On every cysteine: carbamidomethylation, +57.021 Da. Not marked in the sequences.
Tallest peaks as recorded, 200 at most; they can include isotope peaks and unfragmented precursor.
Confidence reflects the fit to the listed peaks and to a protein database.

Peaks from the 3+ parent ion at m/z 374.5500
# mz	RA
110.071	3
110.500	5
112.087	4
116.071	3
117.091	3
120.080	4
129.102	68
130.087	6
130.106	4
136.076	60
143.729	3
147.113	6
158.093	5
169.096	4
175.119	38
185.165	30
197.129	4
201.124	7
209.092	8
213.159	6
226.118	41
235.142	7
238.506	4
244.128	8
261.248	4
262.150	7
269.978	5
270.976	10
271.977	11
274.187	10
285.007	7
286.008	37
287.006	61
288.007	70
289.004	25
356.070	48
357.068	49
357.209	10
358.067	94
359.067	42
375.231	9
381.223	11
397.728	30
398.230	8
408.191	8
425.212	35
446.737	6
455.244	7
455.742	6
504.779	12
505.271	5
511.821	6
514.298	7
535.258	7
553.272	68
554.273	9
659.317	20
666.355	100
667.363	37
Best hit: IVDKLQYSR
Conf.: 99%
Modifications: none | Theoretical neutral mass: 1120.6241 Da | Error: +3.7 ppm | Share of listed intensity explained: 39% | Bonds covered: 8 of 8 | Protein match: DNA-directed RNA polymerase II subunit RPB3 (POLR2C, P19387) | Organism: Homo sapiens | Neutral mass: 1120.628 Da | Order taken from the database: none
Fragment annotation: 666.36 y5, 553.27 y4, 136.08 imm. Y, 175.12 y1, 667.36 y5 isotope, 425.21 y3, 185.17 a2, 397.73 y6 2+, 504.78 y8 2+, 554.27 y4 isotope, 408.19 y3-NH3, 398.23 y6 2+ isotope, 535.26 y4-H2O, 455.24 y7 2+, 262.15 y2, 213.16 b2, 455.74 y7 2+ isotope, 158.09 y1-NH3, 112.09 imm. R-NH3

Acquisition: The sample was sourced from Homo sapiens. Frag. method: HCD.